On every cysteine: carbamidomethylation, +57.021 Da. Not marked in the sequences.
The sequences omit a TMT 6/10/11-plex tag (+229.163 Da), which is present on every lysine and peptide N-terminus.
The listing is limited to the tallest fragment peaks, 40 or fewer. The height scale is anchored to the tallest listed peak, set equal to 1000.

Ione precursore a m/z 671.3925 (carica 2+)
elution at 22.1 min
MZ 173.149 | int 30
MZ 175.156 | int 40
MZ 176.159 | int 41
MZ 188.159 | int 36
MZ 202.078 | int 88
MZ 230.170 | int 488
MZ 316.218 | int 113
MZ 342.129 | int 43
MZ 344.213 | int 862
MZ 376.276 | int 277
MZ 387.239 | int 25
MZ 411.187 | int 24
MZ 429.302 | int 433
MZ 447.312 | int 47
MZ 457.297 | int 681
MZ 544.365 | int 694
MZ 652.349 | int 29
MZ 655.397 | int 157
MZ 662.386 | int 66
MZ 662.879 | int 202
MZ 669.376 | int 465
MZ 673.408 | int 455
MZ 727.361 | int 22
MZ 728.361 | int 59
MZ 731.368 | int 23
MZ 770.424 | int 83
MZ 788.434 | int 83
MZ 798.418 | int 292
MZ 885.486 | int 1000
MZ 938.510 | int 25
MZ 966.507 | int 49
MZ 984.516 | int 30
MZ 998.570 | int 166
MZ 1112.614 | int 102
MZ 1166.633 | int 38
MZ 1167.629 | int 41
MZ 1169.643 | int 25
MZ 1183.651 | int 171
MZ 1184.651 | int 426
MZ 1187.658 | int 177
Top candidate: NLPDEPAK 0.99
Modifications: only the fixed ones; Mass error: -0.1 ppm; Intensity explained: 83%; Bond coverage: 7 of 7; Measured neutral mass: 1340.770 Da; Residues whose order the peaks leave open: none
Assigned peaks:
intact tag	230.170
a1	316.218
internal PDE	342.129
b1	344.213
y1	376.276
a2	429.302
y2	447.312
b2	457.297
y3	544.365
b4-NH3	652.349
y4-H2O	655.397
prec-H2O++	662.386
prec-NH3++	662.879
b4	669.376
y4	673.408
y5-H2O	770.424
y5	788.434
b5	798.418
y6	885.486
a7	938.510
b7	966.507
y7	998.570

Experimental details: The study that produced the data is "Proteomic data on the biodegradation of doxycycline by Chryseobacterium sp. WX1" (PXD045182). The specimen is from Chryseobacterium sp. P567. Sample conditions: strain: WX1; material: cells; time: 24 h; medium: doxycycline degradation medium. The protease used was trypsin. Fragmentation was carried out by HCD, with Orbitrap Exploris 480 as the instrument.